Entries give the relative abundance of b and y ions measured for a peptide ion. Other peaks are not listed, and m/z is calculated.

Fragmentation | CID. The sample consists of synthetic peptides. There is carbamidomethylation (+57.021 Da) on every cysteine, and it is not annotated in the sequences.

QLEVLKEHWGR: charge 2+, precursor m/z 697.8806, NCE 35
-----
232.14 = 13 (y2)
242.15 = 13 (b2)
342.66 = 18 (y5²⁺)
356.22 = 5 (b6²⁺)
371.19 = 23 (b3)
406.71 = 10 (y6²⁺)
418.22 = 33 (y3)
420.74 = 15 (b7²⁺)
463.25 = 15 (y7²⁺)
470.26 = 18 (b4)
489.27 = 18 (b8²⁺)
512.79 = 36 (y8²⁺)
555.28 = 90 (y4)
577.31 = 49 (y9²⁺)
582.31 = 13 (b9²⁺)
583.34 = 41 (b5)
610.82 = 33 (b10²⁺)
633.85 = 92 (y10²⁺)
684.32 = 100 (y5)
711.44 = 10 (b6)
812.42 = 69 (y6)
840.48 = 23 (b7)
925.50 = 54 (y7)
977.54 = 33 (b8)
1024.57 = 26 (y8)
1153.61 = 31 (y9)
1163.62 = 5 (b9)
1220.64 = 10 (b10)
1266.70 = 8 (y10)
-----

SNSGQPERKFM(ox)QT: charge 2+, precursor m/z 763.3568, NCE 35
-----
248.12 = 1 (y2)
289.11 = 4 (b3)
346.14 = 4 (b4)
395.16 = 7 (y3)
413.72 = 3 (y6²⁺)
428.70 = 3 (b8²⁺)
474.19 = 24 (b5)
478.24 = 1 (y7²⁺)
492.75 = 3 (b9²⁺)
526.76 = 6 (y8²⁺)
542.23 = 8 (y4)
566.28 = 15 (b10²⁺)
571.25 = 4 (b6)
590.79 = 4 (y9²⁺)
619.30 = 15 (y10²⁺)
639.80 = 29 (b11²⁺)
662.82 = 29 (y11²⁺)
670.32 = 10 (y5)
700.29 = 46 (b7)
703.83 = 71 (b12²⁺)
719.84 = 10 (y12²⁺)
826.42 = 36 (y6)
856.39 = 17 (b8)
955.47 = 4 (y7)
984.49 = 36 (b9)
1052.52 = 100 (y8)
1131.55 = 31 (b10)
1180.58 = 3 (y9)
1237.60 = 7 (y10)
1278.59 = 8 (b11)
-----

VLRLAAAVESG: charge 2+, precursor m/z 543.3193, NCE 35
-----
163.07 = 6 (y2)
213.16 = 2 (b2)
292.11 = 22 (y3)
348.23 = 1 (b7²⁺)
369.26 = 5 (b3)
391.18 = 14 (y4)
397.77 = 15 (b8²⁺)
462.22 = 42 (y5)
482.34 = 4 (b4)
493.79 = 2 (y10²⁺)
505.80 = 82 (b10²⁺)
533.26 = 4 (y6)
553.38 = 15 (b5)
604.29 = 1 (y7)
624.42 = 19 (b6)
695.46 = 42 (b7)
717.38 = 3 (y8)
794.52 = 100 (b8)
873.48 = 4 (y9)
923.57 = 47 (b9)
-----

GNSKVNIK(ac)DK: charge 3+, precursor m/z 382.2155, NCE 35
-----
147.11 = 1 (y1)
172.07 = 13 (b2)
216.63 = 5 (y3²⁺)
243.64 = 1 (b5²⁺)
259.10 = 1 (b3)
262.14 = 11 (y2)
273.17 = 7 (y4²⁺)
300.66 = 3 (b6²⁺)
330.19 = 6 (y5²⁺)
357.20 = 12 (b7²⁺)
432.25 = 40 (y3)
442.25 = 4 (b8²⁺)
443.77 = 8 (y7²⁺)
486.27 = 5 (b5)
487.29 = 100 (y8²⁺)
499.77 = 3 (b9²⁺)
544.31 = 1 (y9²⁺)
545.33 = 8 (y4)
600.31 = 4 (b6)
659.37 = 1 (y5)
713.39 = 2 (b7)
-----

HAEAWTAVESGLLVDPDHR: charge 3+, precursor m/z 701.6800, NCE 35
-----
209.10 = 3 (b2)
262.63 = 9 (y4²⁺)
298.13 = 1 (b5²⁺)
312.18 = 35 (y2)
320.15 = 8 (y5²⁺)
338.15 = 2 (b3)
369.68 = 5 (y6²⁺)
384.18 = 6 (b7²⁺)
409.18 = 5 (b4)
426.22 = 18 (y7²⁺)
427.20 = 6 (y3)
433.71 = 22 (b8²⁺)
482.76 = 8 (y8²⁺)
498.23 = 19 (b9²⁺)
511.27 = 17 (y9²⁺)
524.26 = 90 (y4)
541.75 = 8 (b10²⁺)
554.79 = 11 (y10²⁺)
570.26 = 30 (b11²⁺)
595.26 = 22 (b5)
619.31 = 11 (y11²⁺)
626.80 = 40 (b12²⁺)
639.28 = 75 (y5)
668.85 = 10 (y12²⁺)
683.34 = 45 (b13²⁺)
732.88 = 9 (b14²⁺)
738.35 = 100 (y6)
754.89 = 8 (y14²⁺)
767.35 = 53 (b7)
790.39 = 4 (b15²⁺)
838.92 = 14 (b16²⁺)
847.93 = 15 (y15²⁺)
851.44 = 85 (y7)
866.42 = 48 (b8)
883.45 = 19 (y16²⁺)
896.43 = 18 (b17²⁺)
947.97 = 55 (y17²⁺)
964.52 = 18 (y8)
983.49 = 28 (y18²⁺)
995.46 = 28 (b9)
1021.54 = 29 (y9)
1082.49 = 12 (b10)
1108.57 = 17 (y10)
1139.51 = 47 (b11)
1237.62 = 8 (y11)
1252.60 = 30 (b12)
1336.69 = 1 (y12)
1365.68 = 11 (b13)
1464.75 = 3 (b14)
1579.78 = 6 (b15)
-----

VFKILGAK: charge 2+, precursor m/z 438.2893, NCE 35
-----
147.11 = 4 (y1)
218.15 = 1 (y2)
247.14 = 16 (b2)
275.17 = 9 (y3)
315.22 = 17 (y6²⁺)
365.24 = 5 (b7²⁺)
375.24 = 3 (b3)
388.26 = 56 (y4)
488.32 = 9 (b4)
501.34 = 43 (y5)
601.41 = 6 (b5)
629.43 = 100 (y6)
658.43 = 2 (b6)
729.47 = 9 (b7)
776.50 = 15 (y7)
-----

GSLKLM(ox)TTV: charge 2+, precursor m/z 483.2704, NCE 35
-----
145.06 = 1 (b2)
219.13 = 12 (y2)
258.14 = 5 (b3)
320.18 = 16 (y3)
323.68 = 1 (b6²⁺)
374.21 = 1 (b7²⁺)
386.24 = 8 (b4)
411.24 = 23 (y7²⁺)
424.73 = 100 (b8²⁺)
454.76 = 4 (y8²⁺)
467.22 = 16 (y4)
499.32 = 8 (b5)
580.30 = 14 (y5)
646.36 = 30 (b6)
708.40 = 14 (y6)
747.41 = 20 (b7)
821.48 = 7 (y7)
848.45 = 32 (b8)
-----

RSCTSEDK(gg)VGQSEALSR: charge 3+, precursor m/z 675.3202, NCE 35
-----
244.14 = 2 (b2)
262.15 = 7 (y2)
375.24 = 5 (y3)
404.17 = 5 (b3)
446.27 = 13 (y4)
473.75 = 2 (y9²⁺)
505.22 = 15 (b4)
539.73 = 12 (b8²⁺)
575.31 = 49 (y5)
589.27 = 42 (b9²⁺)
592.25 = 12 (b5)
594.82 = 18 (y10²⁺)
617.78 = 16 (b10²⁺)
652.33 = 5 (y11²⁺)
662.35 = 41 (y6)
681.81 = 2 (b11²⁺)
716.85 = 7 (y12²⁺)
721.29 = 24 (b6)
725.32 = 6 (b12²⁺)
760.37 = 1 (y13²⁺)
789.84 = 4 (b13²⁺)
790.41 = 16 (y7)
825.36 = 5 (b14²⁺)
836.32 = 31 (b7)
847.43 = 100 (y8)
881.90 = 11 (b15²⁺)
890.91 = 2 (y15²⁺)
925.42 = 4 (b16²⁺)
934.43 = 3 (y16²⁺)
946.50 = 19 (y9)
1078.46 = 5 (b8)
1177.53 = 3 (b9)
1234.55 = 2 (b10)
-----

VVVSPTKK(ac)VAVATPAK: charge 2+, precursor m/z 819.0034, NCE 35
-----
298.21 = 8 (b3)
315.20 = 86 (y3)
385.24 = 9 (b4)
416.25 = 30 (y4)
441.28 = 4 (b8²⁺)
463.79 = 5 (y9²⁺)
482.30 = 16 (b5)
487.29 = 25 (y5)
490.81 = 4 (b9²⁺)
526.33 = 20 (b10²⁺)
527.83 = 10 (y10²⁺)
575.86 = 15 (b11²⁺)
578.36 = 8 (y11²⁺)
583.34 = 6 (b6)
586.36 = 20 (y6)
611.38 = 6 (b12²⁺)
626.88 = 92 (y12²⁺)
657.39 = 30 (y7)
661.91 = 23 (b13²⁺)
670.40 = 100 (y13²⁺)
710.43 = 3 (b14²⁺)
711.44 = 33 (b7)
719.94 = 95 (y14²⁺)
745.95 = 6 (b15²⁺)
756.46 = 27 (y8)
769.47 = 18 (y15²⁺)
881.55 = 12 (b8)
926.57 = 41 (y9)
980.61 = 19 (b9)
1051.65 = 26 (b10)
1054.66 = 10 (y10)
1150.72 = 34 (b11)
1155.71 = 10 (y11)
1221.76 = 32 (b12)
1252.76 = 100 (y12)
1322.80 = 87 (b13)
1339.79 = 38 (y13)
1438.86 = 18 (y14)
1490.89 = 4 (b15)
-----

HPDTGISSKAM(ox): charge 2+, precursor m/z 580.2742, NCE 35
-----
166.05 = 1 (y1)
235.12 = 57 (b2)
237.09 = 8 (y2)
350.15 = 6 (b3)
365.19 = 4 (y3)
451.19 = 4 (b4)
452.22 = 6 (y4)
462.23 = 3 (b9²⁺)
497.75 = 14 (b10²⁺)
508.22 = 3 (b5)
511.74 = 100 (y10²⁺)
539.25 = 36 (y5)
621.30 = 5 (b6)
652.33 = 3 (y6)
708.33 = 4 (b7)
709.35 = 6 (y7)
795.36 = 4 (b8)
810.40 = 25 (y8)
923.46 = 6 (b9)
925.43 = 68 (y9)
994.50 = 4 (b10)
1022.48 = 18 (y10)
-----

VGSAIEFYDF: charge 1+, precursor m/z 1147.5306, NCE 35
-----
428.25 = 3 (b5)
444.18 = 6 (y3)
557.29 = 21 (b6)
591.24 = 12 (y4)
704.36 = 39 (b7)
720.29 = 27 (y5)
833.37 = 19 (y6)
867.42 = 69 (b8)
904.41 = 11 (y7)
982.45 = 100 (b9)
991.44 = 7 (y8)
1048.46 = 10 (y9)
-----